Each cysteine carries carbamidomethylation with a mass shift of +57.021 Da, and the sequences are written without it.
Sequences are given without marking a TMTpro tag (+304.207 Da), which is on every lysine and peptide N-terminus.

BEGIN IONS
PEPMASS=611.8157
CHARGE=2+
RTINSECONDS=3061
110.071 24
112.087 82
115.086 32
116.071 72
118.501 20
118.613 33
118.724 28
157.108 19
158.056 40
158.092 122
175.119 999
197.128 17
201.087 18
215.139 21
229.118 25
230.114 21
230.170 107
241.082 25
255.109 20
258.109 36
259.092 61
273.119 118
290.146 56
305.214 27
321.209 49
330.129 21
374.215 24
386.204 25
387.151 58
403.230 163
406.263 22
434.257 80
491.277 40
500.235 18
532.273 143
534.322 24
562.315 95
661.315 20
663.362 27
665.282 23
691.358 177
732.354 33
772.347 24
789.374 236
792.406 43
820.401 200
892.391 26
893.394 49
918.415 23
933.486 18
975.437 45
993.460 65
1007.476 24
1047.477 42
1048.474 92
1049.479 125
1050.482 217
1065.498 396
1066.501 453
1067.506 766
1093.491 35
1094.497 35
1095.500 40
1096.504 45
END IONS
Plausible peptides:
#1 EGAEEIDR: very strong
Modifications: only the fixed ones
Chemical formula: C44[13C]7H84N12[15N]2O20
Monoisotopic mass: 1221.6162 Da
Precursor mass error: +0.5 ppm
Bond coverage: 7 of 7
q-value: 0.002
From protein: Pre-mRNA-splicing factor 38B (PRPF38B, Q5VTL8)
Organism: Homo sapiens
Precursor neutral mass: 1221.617 Da
Annotation:
R-NH3 immonium	112.087
y1-H2O	157.108
y1-NH3	158.092
y1	175.119
AE internal	201.087
ID internal	229.118
EE-H2O internal	241.082
GAE internal	258.109
EE internal	259.092
y2-NH3	273.119
y2	290.146
tag ion	305.214
AEE internal	330.129
y3-NH3	386.204
GAEE internal	387.151
y3	403.230
a1	406.263
b1	434.257
b2	491.277
y4	532.273
a3	534.322
b3	562.315
y5	661.315
a4	663.362
b4	691.358
y6	732.354
y7-NH3	772.347
y7	789.374
a5	792.406
b5	820.401
b6	933.486

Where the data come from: Origin (species): Homo sapiens. The proteins were cleaved with trypsin. The peptide ions were fragmented by HCD; the mass spectrometer was Orbitrap Exploris 480.